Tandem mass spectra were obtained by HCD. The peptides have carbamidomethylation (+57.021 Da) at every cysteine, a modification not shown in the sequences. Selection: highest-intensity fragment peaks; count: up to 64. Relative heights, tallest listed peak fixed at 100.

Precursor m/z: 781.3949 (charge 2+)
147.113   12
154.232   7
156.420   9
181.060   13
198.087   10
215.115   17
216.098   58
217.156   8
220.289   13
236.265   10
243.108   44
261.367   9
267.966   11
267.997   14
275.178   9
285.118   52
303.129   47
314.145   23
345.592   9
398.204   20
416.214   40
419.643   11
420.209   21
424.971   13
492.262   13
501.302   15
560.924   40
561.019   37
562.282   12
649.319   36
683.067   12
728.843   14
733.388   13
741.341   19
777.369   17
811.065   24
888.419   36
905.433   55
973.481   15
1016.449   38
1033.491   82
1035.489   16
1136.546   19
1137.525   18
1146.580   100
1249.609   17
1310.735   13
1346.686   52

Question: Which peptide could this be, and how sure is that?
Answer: SQSLLQQQSAAGSQ[Deamidated]K
Certainty: 99%

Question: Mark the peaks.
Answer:
147.113  y1
198.087  b2-H2O
216.098  b2
285.118  b3-H2O
303.129  b3
398.204  b4-H2O
416.214  b4
420.209  y4
562.282  y6
649.319  y7
777.369  y8
905.433  y9
1033.491  y10
1146.580  y11
1346.686  y13